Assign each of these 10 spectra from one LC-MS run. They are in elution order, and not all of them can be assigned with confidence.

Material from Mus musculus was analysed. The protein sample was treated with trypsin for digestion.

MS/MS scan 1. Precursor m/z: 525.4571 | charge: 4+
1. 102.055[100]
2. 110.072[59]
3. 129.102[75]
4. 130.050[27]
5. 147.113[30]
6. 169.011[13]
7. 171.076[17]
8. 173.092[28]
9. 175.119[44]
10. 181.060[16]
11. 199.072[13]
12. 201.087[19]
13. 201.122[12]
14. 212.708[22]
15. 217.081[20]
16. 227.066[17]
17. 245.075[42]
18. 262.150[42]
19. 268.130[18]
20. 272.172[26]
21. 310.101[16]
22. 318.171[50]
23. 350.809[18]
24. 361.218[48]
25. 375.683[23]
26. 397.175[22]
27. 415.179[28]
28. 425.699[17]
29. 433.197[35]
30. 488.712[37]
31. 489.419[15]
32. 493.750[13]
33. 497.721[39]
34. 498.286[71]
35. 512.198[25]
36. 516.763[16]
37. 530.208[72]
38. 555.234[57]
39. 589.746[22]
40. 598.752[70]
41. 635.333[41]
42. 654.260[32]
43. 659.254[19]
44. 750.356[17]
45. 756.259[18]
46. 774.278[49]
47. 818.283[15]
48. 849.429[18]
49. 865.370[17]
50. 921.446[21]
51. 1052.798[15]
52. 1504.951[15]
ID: [Formyl]-KEEDEDESDEDDHHVSR
Match confidence: about even
Fragment matches: 175.12 [y1] | 262.15 [y2] | 361.22 [y3] | 498.29 [y4] | 635.33 [y5] | 318.17 [y5 2+] | 750.36 [y6] | 375.68 [y6 2+] | 433.20 [y7 2+] | 497.72 [y8 2+] | 555.23 [y9 2+] | 598.75 [y10 2+] | 415.18 [b3] | 530.21 [b4] | 659.25 [b5] | 774.28 [b6] | 488.71 [y8-H2O 2+] | 589.75 [y10-H2O 2+] | 654.26 [y11-H2O 2+] | 268.13 [b2-H2O] | 397.18 [b3-H2O] | 512.20 [b4-H2O] | 756.26 [b6-H2O] | 129.10 [a1] | 199.07 [ES-H2O internal] | 217.08 [ES internal] | 227.07 [ED-H2O internal] | 245.08 [ED internal] | 102.06 [immonium E] | 110.07 [immonium H]

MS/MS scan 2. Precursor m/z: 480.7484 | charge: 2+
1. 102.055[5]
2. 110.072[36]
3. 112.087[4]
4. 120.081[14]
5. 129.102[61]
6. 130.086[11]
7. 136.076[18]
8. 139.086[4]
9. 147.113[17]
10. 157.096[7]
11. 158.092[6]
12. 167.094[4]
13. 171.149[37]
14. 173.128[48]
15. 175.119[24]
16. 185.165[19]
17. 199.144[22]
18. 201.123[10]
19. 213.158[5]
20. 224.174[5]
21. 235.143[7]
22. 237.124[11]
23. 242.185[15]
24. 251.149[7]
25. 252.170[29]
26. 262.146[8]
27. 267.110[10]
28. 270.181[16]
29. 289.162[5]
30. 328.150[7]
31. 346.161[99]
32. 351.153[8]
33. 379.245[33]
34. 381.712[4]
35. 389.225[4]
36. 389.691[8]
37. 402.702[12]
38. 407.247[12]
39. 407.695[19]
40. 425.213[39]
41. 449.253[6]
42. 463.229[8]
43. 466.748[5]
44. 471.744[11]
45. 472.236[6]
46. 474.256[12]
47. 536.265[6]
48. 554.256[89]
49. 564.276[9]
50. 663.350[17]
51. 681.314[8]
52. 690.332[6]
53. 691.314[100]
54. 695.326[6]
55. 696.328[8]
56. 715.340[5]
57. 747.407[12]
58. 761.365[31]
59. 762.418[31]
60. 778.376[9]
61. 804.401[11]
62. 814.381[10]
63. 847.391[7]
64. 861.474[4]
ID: [Formyl]-KLHEYSR
Match confidence: about even
Alternatives: K[Formyl]LHEYSR [less likely]
Localization is not certain.
Source protein: NADH dehydrogenase [ubiquinone] 1 alpha subcomplex subunit 10, mitochondrial (Ndufa10, Q99LC3)
Fragment matches (best match): 175.12 [y1] | 262.15 [y2] | 425.21 [y3] | 554.26 [y4] | 691.31 [y5] | 346.16 [y5 2+] | 804.40 [y6] | 402.70 [y6 2+] | 157.10 [b1] | 270.18 [b2] | 158.09 [y1-NH3] | 252.17 [b2-H2O] | 389.23 [b3-H2O] | 129.10 [a1] | 242.19 [a2] | 379.25 [a3] | 471.74 [parent-H2O 2+] | 472.24 [parent-NH3 2+] | 251.15 [LH internal] | 267.11 [HE internal] | 102.06 [immonium E] | 110.07 [immonium H] | 112.09 [immonium R-NH3] | 136.08 [immonium Y]

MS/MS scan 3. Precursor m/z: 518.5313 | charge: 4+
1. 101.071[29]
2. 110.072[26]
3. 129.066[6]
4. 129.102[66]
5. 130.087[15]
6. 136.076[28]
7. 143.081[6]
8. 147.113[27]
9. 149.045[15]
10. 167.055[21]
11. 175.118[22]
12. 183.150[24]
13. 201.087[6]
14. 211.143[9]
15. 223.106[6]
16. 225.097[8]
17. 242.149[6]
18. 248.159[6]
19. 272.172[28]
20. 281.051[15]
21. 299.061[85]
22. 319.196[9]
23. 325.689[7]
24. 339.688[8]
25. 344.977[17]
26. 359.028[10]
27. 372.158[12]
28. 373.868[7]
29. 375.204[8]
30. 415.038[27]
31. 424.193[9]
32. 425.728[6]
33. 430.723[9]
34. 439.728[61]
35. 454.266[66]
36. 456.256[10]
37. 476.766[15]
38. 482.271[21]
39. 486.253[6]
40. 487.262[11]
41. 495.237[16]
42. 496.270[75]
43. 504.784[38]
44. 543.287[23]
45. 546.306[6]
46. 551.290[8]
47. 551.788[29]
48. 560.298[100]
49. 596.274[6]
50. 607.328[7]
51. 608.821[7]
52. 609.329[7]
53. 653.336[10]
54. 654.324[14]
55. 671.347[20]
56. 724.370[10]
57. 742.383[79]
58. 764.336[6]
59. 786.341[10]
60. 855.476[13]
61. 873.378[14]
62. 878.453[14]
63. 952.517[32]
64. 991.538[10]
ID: [Formyl]-KKGQHAAEIQPLAQSHATK
Match confidence: about even
Alternatives: K[Formyl]KGQHAAEIQPLAQSHATK [less likely]; KK[Formyl]GQHAAEIQPLAQSHATK [less likely]
Localization is not certain.
Source protein: Myoglobin (Mb, P04247)
Fragment matches (best match): 147.11 [y1] | 248.16 [y2] | 319.20 [y3] | 456.26 [y4] | 543.29 [y5] | 671.35 [y6] | 742.38 [y7] | 855.48 [y8] | 952.52 [y9] | 476.77 [y9 2+] | 607.33 [b5] | 339.69 [b6 2+] | 375.20 [b7 2+] | 878.45 [b8] | 439.73 [b8 2+] | 991.54 [b9] | 496.27 [b9 2+] | 560.30 [b10 2+] | 373.87 [b10 3+] | 608.82 [b11 2+] | 130.09 [y1-NH3] | 653.34 [y6-H2O] | 654.32 [y6-NH3] | 724.37 [y7-H2O] | 430.72 [b8-H2O 2+] | 487.26 [b9-H2O 2+] | 551.29 [b10-H2O 2+] | 551.79 [b10-NH3 2+] | 129.10 [a1] | 143.08 [AA internal] | 183.15 [PL-CO internal] | 201.09 [AE internal] | 211.14 [PL internal] | 225.10 [SH internal] | 242.15 [IQ internal] | 424.19 [AQSH internal] | 101.07 [immonium Q] | 110.07 [immonium H]

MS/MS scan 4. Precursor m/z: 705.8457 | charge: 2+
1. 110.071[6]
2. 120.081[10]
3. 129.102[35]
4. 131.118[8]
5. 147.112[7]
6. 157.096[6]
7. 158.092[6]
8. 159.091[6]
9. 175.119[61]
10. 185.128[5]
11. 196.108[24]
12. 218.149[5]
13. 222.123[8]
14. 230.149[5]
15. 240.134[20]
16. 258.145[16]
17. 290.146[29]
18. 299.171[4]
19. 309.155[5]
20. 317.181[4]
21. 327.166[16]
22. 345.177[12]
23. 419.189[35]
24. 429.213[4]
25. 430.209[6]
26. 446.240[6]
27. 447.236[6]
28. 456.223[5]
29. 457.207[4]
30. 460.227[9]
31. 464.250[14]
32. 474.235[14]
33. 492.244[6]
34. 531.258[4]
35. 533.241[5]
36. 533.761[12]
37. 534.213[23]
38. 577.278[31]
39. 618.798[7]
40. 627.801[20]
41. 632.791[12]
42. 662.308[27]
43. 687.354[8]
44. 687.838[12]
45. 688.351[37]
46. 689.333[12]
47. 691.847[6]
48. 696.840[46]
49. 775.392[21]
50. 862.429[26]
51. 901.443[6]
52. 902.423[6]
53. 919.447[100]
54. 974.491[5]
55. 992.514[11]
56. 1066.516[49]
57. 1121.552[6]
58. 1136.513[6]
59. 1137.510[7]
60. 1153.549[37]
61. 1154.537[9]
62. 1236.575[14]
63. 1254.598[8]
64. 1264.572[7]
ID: [Formyl]-KTSFGSLKDEDR
Match confidence: highly likely
Bonds covered: 11 of 11
Source protein: NADH dehydrogenase [ubiquinone] flavoprotein 1, mitochondrial (Ndufv1, Q91YT0)
Fragment matches: 175.12 [y1] | 290.15 [y2] | 419.19 [y3] | 534.21 [y4] | 662.31 [y5] | 775.39 [y6] | 862.43 [y7] | 919.45 [y8] | 460.23 [y8 2+] | 1066.52 [y9] | 533.76 [y9 2+] | 1153.55 [y10] | 577.28 [y10 2+] | 1254.60 [y11] | 627.80 [y11 2+] | 157.10 [b1] | 258.15 [b2] | 345.18 [b3] | 492.24 [b4] | 1121.55 [b10] | 1236.58 [b11] | 158.09 [y1-NH3] | 901.44 [y8-H2O] | 902.42 [y8-NH3] | 1136.51 [y10-NH3] | 240.13 [b2-H2O] | 327.17 [b3-H2O] | 474.24 [b4-H2O] | 531.26 [b5-H2O] | 974.49 [b9-H2O] | 129.10 [a1] | 230.15 [a2] | 317.18 [a3] | 464.25 [a4] | 696.84 [parent-H2O 2+] | 120.08 [immonium F] | 1137.51 [y10-NH3 iso1]

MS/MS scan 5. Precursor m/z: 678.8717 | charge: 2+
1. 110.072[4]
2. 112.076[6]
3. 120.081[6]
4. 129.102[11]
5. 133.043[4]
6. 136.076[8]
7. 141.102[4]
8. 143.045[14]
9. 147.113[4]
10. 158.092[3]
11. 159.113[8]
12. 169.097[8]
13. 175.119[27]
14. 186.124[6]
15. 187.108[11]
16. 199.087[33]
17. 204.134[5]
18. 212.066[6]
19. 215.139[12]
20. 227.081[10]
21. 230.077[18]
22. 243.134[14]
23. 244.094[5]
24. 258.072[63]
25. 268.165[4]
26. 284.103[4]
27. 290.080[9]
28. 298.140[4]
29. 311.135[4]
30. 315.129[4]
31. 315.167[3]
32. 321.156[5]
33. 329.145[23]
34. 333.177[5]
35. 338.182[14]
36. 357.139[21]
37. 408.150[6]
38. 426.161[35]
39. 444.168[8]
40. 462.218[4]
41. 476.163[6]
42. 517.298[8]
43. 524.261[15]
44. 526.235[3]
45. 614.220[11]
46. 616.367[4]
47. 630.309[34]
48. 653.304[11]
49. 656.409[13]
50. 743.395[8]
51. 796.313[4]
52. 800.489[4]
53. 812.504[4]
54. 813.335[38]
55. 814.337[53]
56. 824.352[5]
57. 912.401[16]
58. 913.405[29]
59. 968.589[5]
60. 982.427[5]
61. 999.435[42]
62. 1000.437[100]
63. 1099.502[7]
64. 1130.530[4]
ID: IEANEALVK[Carbamidomethyl]ALE
Match confidence: less likely
Fragment matches: 517.30 [y4] | 616.37 [y5] | 800.49 [y7] | 243.13 [b2] | 215.14 [a2]

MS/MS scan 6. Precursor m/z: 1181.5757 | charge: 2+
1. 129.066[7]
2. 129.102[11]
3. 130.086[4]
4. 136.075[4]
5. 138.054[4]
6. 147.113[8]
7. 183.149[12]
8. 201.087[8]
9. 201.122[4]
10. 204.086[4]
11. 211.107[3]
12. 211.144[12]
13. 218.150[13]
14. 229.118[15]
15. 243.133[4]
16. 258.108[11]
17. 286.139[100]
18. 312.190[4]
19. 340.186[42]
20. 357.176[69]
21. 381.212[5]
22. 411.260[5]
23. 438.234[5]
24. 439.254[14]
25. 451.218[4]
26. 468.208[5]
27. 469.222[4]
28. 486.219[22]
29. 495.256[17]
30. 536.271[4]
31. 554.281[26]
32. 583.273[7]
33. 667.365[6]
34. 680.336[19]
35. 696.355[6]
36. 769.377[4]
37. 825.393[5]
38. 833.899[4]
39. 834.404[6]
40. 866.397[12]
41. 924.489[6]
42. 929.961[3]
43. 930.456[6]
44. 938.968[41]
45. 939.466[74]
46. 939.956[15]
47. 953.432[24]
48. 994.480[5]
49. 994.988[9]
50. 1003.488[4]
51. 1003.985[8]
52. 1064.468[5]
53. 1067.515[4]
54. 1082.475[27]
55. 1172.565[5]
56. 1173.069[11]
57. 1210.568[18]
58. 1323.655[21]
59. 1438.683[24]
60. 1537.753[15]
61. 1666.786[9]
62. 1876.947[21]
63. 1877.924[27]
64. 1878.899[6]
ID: [Formyl]-SLGAEPLEVDLKESGEGQGGYAK
Match confidence: highly likely
Alternatives: S[Formyl]LGAEPLEVDLKESGEGQGGYAK [less likely]
Localization is not certain.
Bonds covered: 19 of 22
Source protein: NAD(P) transhydrogenase, mitochondrial (Nnt, Q61941)
Fragment matches (best match): 147.11 [y1] | 218.15 [y2] | 381.21 [y3] | 438.23 [y4] | 495.26 [y5] | 680.34 [y7] | 866.40 [y9] | 953.43 [y10] | 1082.48 [y11] | 1210.57 [y12] | 1323.66 [y13] | 1438.68 [y14] | 1537.75 [y15] | 769.38 [y15 2+] | 1666.79 [y16] | 833.90 [y16 2+] | 938.97 [y18 2+] | 1003.49 [y19 2+] | 1067.52 [y21 2+] | 229.12 [b2] | 286.14 [b3] | 357.18 [b4] | 486.22 [b5] | 583.27 [b6] | 696.36 [b7] | 825.39 [b8] | 129.10 [y1-H2O] | 130.09 [y1-NH3] | 1064.47 [y11-H2O] | 929.96 [y18-H2O 2+] | 930.46 [y18-NH3 2+] | 994.48 [y19-H2O 2+] | 211.11 [b2-H2O] | 468.21 [b5-H2O] | 201.12 [a2] | 1172.57 [parent-H2O 2+] | 1173.07 [parent-NH3 2+] | 129.07 [GA internal] | 183.15 [PL-CO internal] | 201.09 [AE internal] | 211.14 [PL internal] | 243.13 [LE internal] | 258.11 [GAE internal] | 340.19 [EPL internal] | 439.25 [PLEV internal] | 554.28 [PLEVD internal] | 667.37 [PLEVDL internal] | 136.08 [immonium Y] | 834.40 [y16 2+ iso1] | 939.47 [y18 2+ iso1] | 994.99 [y19-H2O 2+ iso1] | 1003.99 [y19 2+ iso1]

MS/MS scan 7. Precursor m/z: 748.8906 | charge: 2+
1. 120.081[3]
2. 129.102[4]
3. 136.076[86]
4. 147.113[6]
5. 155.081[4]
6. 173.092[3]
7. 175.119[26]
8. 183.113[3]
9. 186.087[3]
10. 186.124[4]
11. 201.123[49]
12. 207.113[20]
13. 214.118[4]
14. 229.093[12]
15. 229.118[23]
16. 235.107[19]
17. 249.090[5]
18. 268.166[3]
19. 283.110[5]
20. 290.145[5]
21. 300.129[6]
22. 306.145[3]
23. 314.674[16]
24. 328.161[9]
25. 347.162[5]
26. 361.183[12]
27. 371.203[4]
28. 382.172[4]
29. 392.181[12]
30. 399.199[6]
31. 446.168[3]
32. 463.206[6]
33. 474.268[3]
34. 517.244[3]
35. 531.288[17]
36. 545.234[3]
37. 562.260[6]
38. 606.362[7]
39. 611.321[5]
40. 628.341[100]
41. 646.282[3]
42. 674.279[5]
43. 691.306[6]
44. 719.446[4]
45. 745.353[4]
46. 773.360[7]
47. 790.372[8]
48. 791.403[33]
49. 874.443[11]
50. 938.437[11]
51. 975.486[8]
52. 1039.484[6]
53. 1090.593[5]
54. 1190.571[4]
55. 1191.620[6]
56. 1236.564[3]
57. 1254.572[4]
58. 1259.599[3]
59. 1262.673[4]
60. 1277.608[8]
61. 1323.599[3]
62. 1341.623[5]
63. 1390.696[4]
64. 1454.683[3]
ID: AYATS[Formyl]QQIFQAIK
Match confidence: more likely than not
Fragment matches: 147.11 [y1] | 606.36 [y5] | 719.45 [y6] | 1090.59 [y9] | 1262.67 [y11] | 235.11 [b2] | 306.15 [b3] | 129.10 [y1-H2O] | 207.11 [a2] | 120.08 [immonium F] | 136.08 [immonium Y]

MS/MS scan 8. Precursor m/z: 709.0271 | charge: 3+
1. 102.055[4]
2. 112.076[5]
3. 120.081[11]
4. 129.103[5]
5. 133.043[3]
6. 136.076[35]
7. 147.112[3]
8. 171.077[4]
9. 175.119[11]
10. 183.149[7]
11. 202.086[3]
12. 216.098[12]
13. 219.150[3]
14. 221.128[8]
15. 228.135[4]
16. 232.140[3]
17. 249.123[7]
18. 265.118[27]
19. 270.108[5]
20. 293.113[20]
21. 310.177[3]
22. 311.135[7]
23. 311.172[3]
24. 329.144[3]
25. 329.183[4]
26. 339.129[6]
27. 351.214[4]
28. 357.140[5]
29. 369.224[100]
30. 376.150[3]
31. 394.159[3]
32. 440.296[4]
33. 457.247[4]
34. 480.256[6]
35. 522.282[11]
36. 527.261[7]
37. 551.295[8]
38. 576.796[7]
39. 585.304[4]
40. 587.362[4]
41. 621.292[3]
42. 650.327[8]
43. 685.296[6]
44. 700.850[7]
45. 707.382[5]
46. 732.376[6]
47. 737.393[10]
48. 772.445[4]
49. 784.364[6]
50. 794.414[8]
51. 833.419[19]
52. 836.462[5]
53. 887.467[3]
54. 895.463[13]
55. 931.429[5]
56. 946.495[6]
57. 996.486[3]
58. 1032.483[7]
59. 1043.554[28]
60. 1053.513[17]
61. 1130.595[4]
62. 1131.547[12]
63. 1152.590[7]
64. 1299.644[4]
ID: RIGIFGQDEDVTSK[Formyl]AFTGR
Match confidence: highly likely
Alternatives: RIGIFGQDEDVTS[Formyl]KAFTGR [less likely]
Localization is not certain.
Bonds covered: 12 of 18
Source protein: Sarcoplasmic/endoplasmic reticulum calcium ATPase 2 (Atp2a2, O55143)
Fragment matches (best match): 175.12 [y1] | 232.14 [y2] | 480.26 [y4] | 551.30 [y5] | 707.38 [y6] | 794.41 [y7] | 895.46 [y8] | 440.30 [b4] | 587.36 [b5] | 772.45 [b7] | 887.47 [b8] | 1131.55 [b10] | 700.85 [b13-H2O 2+] | 102.06 [immonium E] | 120.08 [immonium F]

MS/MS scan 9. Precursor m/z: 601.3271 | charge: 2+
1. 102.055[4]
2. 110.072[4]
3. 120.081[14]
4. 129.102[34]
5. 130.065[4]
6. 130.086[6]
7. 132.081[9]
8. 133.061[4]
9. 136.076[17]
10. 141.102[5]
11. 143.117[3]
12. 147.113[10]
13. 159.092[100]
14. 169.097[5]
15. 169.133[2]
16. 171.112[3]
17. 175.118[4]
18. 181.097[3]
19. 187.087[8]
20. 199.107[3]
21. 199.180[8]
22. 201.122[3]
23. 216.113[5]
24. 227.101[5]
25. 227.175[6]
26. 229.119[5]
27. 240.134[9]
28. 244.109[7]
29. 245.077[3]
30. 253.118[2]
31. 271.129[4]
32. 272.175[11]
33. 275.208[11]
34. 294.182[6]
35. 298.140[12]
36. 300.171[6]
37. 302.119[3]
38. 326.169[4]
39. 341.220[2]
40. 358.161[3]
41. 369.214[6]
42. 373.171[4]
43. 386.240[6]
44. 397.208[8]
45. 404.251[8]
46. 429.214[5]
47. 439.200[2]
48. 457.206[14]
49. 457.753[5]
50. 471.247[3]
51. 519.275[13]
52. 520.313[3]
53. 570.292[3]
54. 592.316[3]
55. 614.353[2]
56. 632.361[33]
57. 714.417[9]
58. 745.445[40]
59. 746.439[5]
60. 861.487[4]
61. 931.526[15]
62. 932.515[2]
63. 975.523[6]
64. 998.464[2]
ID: [Formyl]-ELWIIDEKK
Match confidence: highly likely
Bonds covered: 7 of 8
Source protein: Electron transfer flavoprotein-ubiquinone oxidoreductase, mitochondrial (Etfdh, Q921G7)
Fragment matches: 147.11 [y1] | 275.21 [y2] | 404.25 [y3] | 519.28 [y4] | 632.36 [y5] | 745.45 [y6] | 931.53 [y7] | 271.13 [b2] | 457.21 [b3] | 570.29 [b4] | 129.10 [y1-H2O] | 130.09 [y1-NH3] | 386.24 [y3-H2O] | 614.35 [y5-H2O] | 457.75 [y7-NH3 2+] | 253.12 [b2-H2O] | 439.20 [b3-H2O] | 429.21 [a3] | 592.32 [parent-H2O 2+] | 199.18 [II-CO internal] | 201.12 [ID-CO internal] | 227.18 [II internal] | 229.12 [ID internal] | 245.08 [DE internal] | 272.18 [LW-CO internal] | 300.17 [LW internal] | 358.16 [IDE internal] | 373.17 [DEK internal] | 471.25 [IIDE internal] | 102.06 [immonium E] | 159.09 [immonium W]

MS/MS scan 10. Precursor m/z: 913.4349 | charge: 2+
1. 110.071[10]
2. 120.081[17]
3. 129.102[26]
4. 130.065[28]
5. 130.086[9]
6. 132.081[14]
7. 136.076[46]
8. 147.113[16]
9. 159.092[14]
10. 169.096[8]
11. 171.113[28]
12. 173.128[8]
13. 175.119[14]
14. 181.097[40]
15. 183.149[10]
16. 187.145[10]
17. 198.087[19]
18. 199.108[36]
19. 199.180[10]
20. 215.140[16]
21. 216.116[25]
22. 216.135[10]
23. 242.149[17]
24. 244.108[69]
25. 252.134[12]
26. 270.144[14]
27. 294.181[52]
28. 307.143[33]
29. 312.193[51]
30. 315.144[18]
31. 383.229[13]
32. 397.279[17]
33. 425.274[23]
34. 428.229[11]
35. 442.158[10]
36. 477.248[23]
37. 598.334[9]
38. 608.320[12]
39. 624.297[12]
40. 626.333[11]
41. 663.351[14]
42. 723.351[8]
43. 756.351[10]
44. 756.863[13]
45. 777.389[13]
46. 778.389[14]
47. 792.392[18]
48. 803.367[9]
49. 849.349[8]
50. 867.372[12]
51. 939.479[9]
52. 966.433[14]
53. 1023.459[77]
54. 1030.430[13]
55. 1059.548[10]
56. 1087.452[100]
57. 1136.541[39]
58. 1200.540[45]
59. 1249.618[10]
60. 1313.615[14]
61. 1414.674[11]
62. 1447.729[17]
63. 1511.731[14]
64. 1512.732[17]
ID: GWAPTLIGYS[Formyl]M[Oxidation]QGLC[Carbamidomethyl]K
Match confidence: highly likely
Bonds covered: 11 of 15
Source protein: Solute carrier family 25 member 3 (Slc25a3, Q8VEM8)
Fragment matches: 147.11 [y1] | 307.14 [y2] | 477.25 [y4] | 867.37 [y7] | 1030.43 [y8] | 1087.45 [y9] | 1200.54 [y10] | 1313.62 [y11] | 1414.67 [y12] | 1511.73 [y13] | 244.11 [b2] | 315.14 [b3] | 626.33 [b6] | 129.10 [y1-H2O] | 130.09 [y1-NH3] | 803.37 [y7-CH4SO] | 849.35 [y7-H2O] | 966.43 [y8-CH4SO] | 1023.46 [y9-CH4SO] | 1136.54 [y10-CH4SO] | 1249.62 [y11-CH4SO] | 1447.73 [y13-CH4SO] | 608.32 [b6-H2O] | 216.12 [a2] | 598.33 [a6] | 252.13 [APT-H2O internal] | 270.14 [APT internal] | 294.18 [PTL-H2O internal] | 312.19 [PTL internal] | 383.23 [APTL internal] | 425.27 [PTLI internal] | 136.08 [immonium Y] | 159.09 [immonium W] | 1512.73 [y13 iso1]